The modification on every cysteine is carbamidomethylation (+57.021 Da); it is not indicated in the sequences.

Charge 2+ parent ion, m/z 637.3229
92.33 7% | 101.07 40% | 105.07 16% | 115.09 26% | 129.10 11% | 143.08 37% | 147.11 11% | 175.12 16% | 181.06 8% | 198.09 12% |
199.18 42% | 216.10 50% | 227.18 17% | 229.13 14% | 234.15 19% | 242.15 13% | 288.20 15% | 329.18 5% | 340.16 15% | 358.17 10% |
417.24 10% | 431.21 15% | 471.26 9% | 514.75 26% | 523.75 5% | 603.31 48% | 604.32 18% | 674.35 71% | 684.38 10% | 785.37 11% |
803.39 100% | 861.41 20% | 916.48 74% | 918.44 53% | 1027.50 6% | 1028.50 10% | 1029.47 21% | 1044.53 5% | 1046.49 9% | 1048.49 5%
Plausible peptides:
#1 AASQLEAGEELR, probability 90%
Modifications: none; Molecular formula: C52H88N16O21; Calculated mass: 1272.6310 Da; Precursor error: +0.2 ppm; Share of listed intensity explained: 62%; Bond coverage: 9 of 11; Protein: Inositol 1,4,5-triphosphate receptor associated 2 (Irag2, Q60664); Protein positions: 141-152; Organism: Mus musculus; Observed mass: 1272.631 Da
Ions assigned:
101.07 → imm(Q)
115.09 → a2
143.08 → b2
175.12 → y1
198.09 → SQ-H2O internal
216.10 → SQ internal
242.15 → QL internal
288.20 → y2
329.18 → SQL internal
340.16 → b4-H2O
358.17 → b4
417.24 → y3
471.26 → b5
603.31 → y5
674.35 → y6
803.39 → y7
916.48 → y8
1027.50 → y9-NH3
1044.53 → y9

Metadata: The sample comes from Mus musculus. Sample conditions: strain: EL4; tumor type: T cell lymphoma; extract: membrane-enriched fraction. The enzyme used for digestion was trypsin. Spectra were recorded on Q Exactive using HCD fragmentation.